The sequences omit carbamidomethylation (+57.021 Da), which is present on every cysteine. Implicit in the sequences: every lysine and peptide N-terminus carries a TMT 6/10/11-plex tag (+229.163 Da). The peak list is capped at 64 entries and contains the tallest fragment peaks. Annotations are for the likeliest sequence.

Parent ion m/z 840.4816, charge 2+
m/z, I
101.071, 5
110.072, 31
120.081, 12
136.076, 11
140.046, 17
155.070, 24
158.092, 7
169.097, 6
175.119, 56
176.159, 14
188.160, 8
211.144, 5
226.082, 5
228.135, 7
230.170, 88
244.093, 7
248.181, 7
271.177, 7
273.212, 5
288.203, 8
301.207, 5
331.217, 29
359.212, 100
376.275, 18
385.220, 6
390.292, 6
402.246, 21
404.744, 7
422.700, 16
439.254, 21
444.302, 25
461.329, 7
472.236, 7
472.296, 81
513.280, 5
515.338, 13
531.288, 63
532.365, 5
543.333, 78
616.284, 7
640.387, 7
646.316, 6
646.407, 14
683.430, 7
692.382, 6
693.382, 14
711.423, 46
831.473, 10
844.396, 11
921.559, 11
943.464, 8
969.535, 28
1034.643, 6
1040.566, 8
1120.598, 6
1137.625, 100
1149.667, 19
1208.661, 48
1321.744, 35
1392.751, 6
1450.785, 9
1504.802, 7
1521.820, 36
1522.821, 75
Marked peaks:
m/z 175.119: y1 +R
m/z 288.203: y2 +I
m/z 402.246: y3 +N
m/z 531.288: y4 +E
m/z 646.316: y5 +D
m/z 969.535: y8 +PLL
m/z 1040.566: y9 +A
m/z 1137.625: y10 +P
m/z 1208.661: y11 +A
m/z 1321.744: y12 +I
m/z 359.212: b1 +E
m/z 472.296: b2 +I
m/z 543.333: b3 +A
m/z 640.387: b4 +P
m/z 711.423: b5 +A
m/z 921.559: b7 +PL
m/z 1034.643: b8 +L
m/z 1149.667: b9 +D
m/z 1392.751: b11 +EN
m/z 158.092: y1-NH3
m/z 271.177: y2-NH3
m/z 385.220: y3-NH3
m/z 513.280: y4-H2O
m/z 1120.598: y10-NH3
m/z 331.217: a1
m/z 444.302: a2
m/z 515.338: a3
m/z 683.430: a5
m/z 831.473: precursor-H2O^2
m/z 169.097: internal AP
m/z 211.144: internal PL
m/z 226.082: internal EN-H2O
m/z 228.135: internal NI
m/z 244.093: internal EN
m/z 439.254: internal PLLD
m/z 230.170: intact tag
Proposed peptides: {"EIAPAPLLDENIR": "almost certain, 99%"}
Mods: only the fixed ones
Error: +1.8 ppm
Intensity explained: 71%
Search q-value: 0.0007
Neutral mass: 1678.949 Da
Residues whose order the peaks leave open: P6-L7

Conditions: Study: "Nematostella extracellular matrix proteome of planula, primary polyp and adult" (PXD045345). The biological source of the sample is Nematostella vectensis. Recorded for this sample: material: decellularized mesoglea (extracellular matrix). The proteins underwent trypsin digestion. The data come from Q Exactive.